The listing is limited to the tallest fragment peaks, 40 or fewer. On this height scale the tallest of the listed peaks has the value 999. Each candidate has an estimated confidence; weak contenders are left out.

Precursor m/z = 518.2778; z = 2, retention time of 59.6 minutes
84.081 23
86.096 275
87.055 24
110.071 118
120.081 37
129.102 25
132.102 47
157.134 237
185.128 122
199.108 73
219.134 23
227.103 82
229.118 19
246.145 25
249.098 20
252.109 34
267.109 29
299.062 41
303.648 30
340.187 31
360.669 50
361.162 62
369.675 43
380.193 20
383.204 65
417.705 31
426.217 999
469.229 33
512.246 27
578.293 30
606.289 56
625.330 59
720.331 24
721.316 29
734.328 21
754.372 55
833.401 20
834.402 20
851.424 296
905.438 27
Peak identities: y1 +L at 132.102, y2 +N at 246.145, y3 +H at 383.204, y4 +E at 512.246, y5 +L at 625.330, y6 +E at 754.372, y7 +P at 851.424, y7²⁺ at 426.217, b2 +AL at 185.128, y2-NH3 at 229.118, y7-NH3 at 834.402, y7-NH3²⁺ at 417.705, a2 at 157.134, int PE-CO at 199.108, int PE at 227.103, int EH-H2O at 249.098, int HN at 252.109, int EH at 267.109, int LPE at 340.187, int LEH at 380.193, int PELE at 469.229, int PELEH at 606.289, int PELEHN at 720.331, imm L/I at 86.096, imm N at 87.055, imm H at 110.071
Hits:
1. ALPELEHNL (99%)
Modified residues: none | Elemental formula: C46H74N12O15 | Precursor error: +1.3 ppm | Backbone bonds with an ion: 7 of 8 | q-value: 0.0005 | From protein: Tuftelin-interacting protein 11 (TFIP11, Q9UBB9) | Observed mass: 1034.541 Da | Order not fixed by the main ion series: A1-L2

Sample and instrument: Biological source: Homo sapiens. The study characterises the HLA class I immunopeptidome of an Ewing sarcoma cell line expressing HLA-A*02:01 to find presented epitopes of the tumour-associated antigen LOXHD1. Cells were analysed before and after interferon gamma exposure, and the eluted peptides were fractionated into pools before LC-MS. Sample details: run type: fraction series; strain: SK-N-MC expressing HLA-A*02:01; material: cells; health: Ewing sarcoma; treatment: interferon gamma; dose: 100 IU/mL; time: 24 h; extract: HLA class I peptides (bb7.2 immunoprecipitation); fraction: 10. Measurement was carried out with no protease digestion. Acquisition details: instrument Orbitrap Fusion, fragmentation HCD.